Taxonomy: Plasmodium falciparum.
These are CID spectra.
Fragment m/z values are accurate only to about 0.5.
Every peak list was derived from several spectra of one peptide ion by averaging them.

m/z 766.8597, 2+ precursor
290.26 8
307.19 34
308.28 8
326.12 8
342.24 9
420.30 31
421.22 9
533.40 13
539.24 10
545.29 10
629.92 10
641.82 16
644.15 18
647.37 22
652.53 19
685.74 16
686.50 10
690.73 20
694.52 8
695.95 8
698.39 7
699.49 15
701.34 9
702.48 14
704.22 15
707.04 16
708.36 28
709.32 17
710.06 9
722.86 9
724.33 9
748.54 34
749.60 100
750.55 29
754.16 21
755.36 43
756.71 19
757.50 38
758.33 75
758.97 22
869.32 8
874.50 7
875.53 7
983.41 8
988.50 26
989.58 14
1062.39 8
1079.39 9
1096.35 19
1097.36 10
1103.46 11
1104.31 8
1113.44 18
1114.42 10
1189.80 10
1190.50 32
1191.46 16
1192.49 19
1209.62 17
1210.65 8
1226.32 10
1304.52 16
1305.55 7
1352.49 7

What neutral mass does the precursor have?
By the relation M = (m/z − 1.00728) × 2, M is 1531.705 Da.

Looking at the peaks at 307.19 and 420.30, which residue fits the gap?
The match is leucine or isoleucine (L/I): gap 113.11, residue mass 113.08.

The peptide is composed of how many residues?
13 residues in total.

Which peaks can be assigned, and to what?
307.19 y2 +C[Carbamidomethyl]K
420.30 y3 +I
533.40 y4 +I
647.37 y5 +N
874.50 y7 +IN
988.50 y8 +N
1103.46 y9 +D
1190.50 y10 +S
1304.52 y11 +N
710.06 y12^2+ +N
545.29 b5
1113.44 b10
326.12 b3-NH3
754.16 b7-H2O
755.36 b7-NH3
869.32 b8-NH3
983.41 b9-NH3
1096.35 b10-NH3
1209.62 b11-NH3
757.50 prec-H2O^2+
421.22 y3 isotope
989.58 y8 isotope
1097.36 b10-NH3 isotope
1104.31 y9 isotope
1114.42 b10 isotope
1191.46 y10 isotope
1210.65 b11-NH3 isotope
1305.55 y11 isotope

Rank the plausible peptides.
NNNSDNINNIIC[Carbamidomethyl]K
Posterior probability: 99%

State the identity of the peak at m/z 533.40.
m/z 533.40, ion y4, the last 4 residues (IICK), charge 1+.

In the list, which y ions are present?
y2, y3, y4, y5, y7, y8, y9, y10, y11 and y12.